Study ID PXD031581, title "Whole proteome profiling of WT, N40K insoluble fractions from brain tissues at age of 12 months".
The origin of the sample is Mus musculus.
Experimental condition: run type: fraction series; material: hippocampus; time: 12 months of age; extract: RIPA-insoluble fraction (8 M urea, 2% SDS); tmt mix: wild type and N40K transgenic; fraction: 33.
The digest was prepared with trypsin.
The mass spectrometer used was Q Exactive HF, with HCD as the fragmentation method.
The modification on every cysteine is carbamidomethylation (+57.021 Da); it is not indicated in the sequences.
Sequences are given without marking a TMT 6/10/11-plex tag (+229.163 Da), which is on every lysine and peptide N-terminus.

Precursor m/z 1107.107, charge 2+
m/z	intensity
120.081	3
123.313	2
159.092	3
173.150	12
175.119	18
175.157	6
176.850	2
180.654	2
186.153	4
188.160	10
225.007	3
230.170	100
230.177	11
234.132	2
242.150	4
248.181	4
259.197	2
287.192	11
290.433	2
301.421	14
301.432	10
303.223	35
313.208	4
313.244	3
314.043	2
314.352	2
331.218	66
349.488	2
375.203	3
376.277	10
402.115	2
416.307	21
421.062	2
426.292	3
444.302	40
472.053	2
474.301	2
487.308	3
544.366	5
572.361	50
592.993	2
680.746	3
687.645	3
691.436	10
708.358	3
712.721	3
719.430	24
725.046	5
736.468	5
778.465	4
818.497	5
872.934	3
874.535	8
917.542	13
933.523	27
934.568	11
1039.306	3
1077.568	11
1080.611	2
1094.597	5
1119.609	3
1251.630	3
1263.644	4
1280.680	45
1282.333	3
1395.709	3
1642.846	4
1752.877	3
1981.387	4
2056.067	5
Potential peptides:
* TIQFVDWCPTGFKVG	highly likely
Modifications: only the fixed ones
Theoretical neutral mass: 2212.1756 Da
Intensity explained: 71%
Bonds covered: 9 of 14
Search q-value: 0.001
Marked peaks: y_5+ = 736.47; y_7+ = 934.57; y_8+ = 1094.60; y_9+ = 1280.68; y_10+ = 1395.71; b_1+ = 331.22; b_2+ = 444.30; b_3+ = 572.36; b_4+ = 719.43; b_5+ = 818.50; b_6+ = 933.52; b_7+ = 1119.61; y_7-NH3+ = 917.54; y_8-NH3+ = 1077.57; y_9-NH3+ = 1263.64; y_13-NH3+ = 1752.88; b_2-H2O+ = 426.29; a_1+ = 303.22; a_2+ = 416.31; a_3+ = 544.37; a_4+ = 691.44; internal IQ = 242.15; internal QFV = 375.20; immonium F = 120.08; immonium W = 159.09; intact tag = 230.17